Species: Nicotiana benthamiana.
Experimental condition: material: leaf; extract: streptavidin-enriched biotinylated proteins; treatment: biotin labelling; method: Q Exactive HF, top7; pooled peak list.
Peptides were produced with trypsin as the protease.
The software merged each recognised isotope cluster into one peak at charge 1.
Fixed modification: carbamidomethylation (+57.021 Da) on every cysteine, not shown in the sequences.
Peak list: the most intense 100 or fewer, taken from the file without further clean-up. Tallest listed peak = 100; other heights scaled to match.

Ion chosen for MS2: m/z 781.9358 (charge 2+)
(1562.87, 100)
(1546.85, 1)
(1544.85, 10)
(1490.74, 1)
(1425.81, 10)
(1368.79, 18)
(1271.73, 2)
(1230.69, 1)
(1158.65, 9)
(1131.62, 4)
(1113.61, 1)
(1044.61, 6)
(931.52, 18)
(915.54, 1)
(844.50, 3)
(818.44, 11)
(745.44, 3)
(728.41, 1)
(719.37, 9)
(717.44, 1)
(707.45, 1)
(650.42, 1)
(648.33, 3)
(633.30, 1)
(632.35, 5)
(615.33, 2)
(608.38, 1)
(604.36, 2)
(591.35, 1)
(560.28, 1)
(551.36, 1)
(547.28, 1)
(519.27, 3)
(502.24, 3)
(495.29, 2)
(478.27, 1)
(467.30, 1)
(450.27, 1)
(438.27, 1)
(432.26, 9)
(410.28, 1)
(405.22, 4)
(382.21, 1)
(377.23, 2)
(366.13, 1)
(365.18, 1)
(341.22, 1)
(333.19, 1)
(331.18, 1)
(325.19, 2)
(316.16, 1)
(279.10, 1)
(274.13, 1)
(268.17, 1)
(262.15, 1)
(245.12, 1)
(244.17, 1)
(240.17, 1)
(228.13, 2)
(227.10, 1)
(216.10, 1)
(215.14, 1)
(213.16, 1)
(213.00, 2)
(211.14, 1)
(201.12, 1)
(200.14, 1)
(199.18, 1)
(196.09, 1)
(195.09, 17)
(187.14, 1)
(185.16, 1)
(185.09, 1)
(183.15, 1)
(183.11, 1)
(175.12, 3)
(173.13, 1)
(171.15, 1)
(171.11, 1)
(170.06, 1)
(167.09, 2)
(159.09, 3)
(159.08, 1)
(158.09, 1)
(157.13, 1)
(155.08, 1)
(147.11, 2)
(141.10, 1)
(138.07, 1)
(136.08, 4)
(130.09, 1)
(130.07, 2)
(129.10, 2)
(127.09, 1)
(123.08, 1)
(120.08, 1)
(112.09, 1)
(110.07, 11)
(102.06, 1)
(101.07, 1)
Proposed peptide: HGPINILVATDVASR
Probability correct: 99%
Modified residues: none | Chemical formula: C68H115N21O21 | Precursor mass error: -0.4 ppm | Share of listed intensity explained: 85% | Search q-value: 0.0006
Assigned peaks: 110.07 = imm(H); 112.09 = imm(R-NH3); 127.09 = internal GP-CO; 155.08 = internal GP; 158.09 = y_1-NH3+; 159.08 = internal AS; 167.09 = a_2+; 171.11 = internal VA; 175.12 = y_1+; 183.15 = internal PI-CO; 185.16 = internal LV-CO; 195.09 = b_2+; 196.09 = b_2+ isotope; 200.14 = internal IN-CO; 211.14 = internal PI; 213.16 = internal LV; 228.13 = internal IN; 245.12 = y_2-NH3+; 262.15 = y_2+; 268.17 = internal GPI; 274.13 = b_3-H2O+; 316.16 = y_3-NH3+; 325.19 = internal PIN; 333.19 = y_3+; 341.22 = internal INI; 377.23 = a_4+; 382.21 = internal GPIN; 405.22 = b_4+; 432.26 = y_4+; 438.27 = internal PINI; 502.24 = b_5-NH3+; 519.27 = b_5+; 547.28 = y_5+; 551.36 = internal PINIL; 604.36 = a_6+; 615.33 = b_6-NH3+; 632.35 = b_6+; 648.33 = y_6+; 650.42 = internal PINILV; 717.44 = a_7+; 719.37 = y_7+; 728.41 = b_7-NH3+; 745.44 = b_7+; 818.44 = y_8+; 844.50 = b_8+; 915.54 = b_9+; 931.52 = y_9+; 1044.61 = y_10+; 1113.61 = b_11-H2O+; 1131.62 = b_11+; 1158.65 = y_11+; 1230.69 = b_12+; 1271.73 = y_12+; 1368.79 = y_13+; 1425.81 = y_14+; 1562.87 = precursor+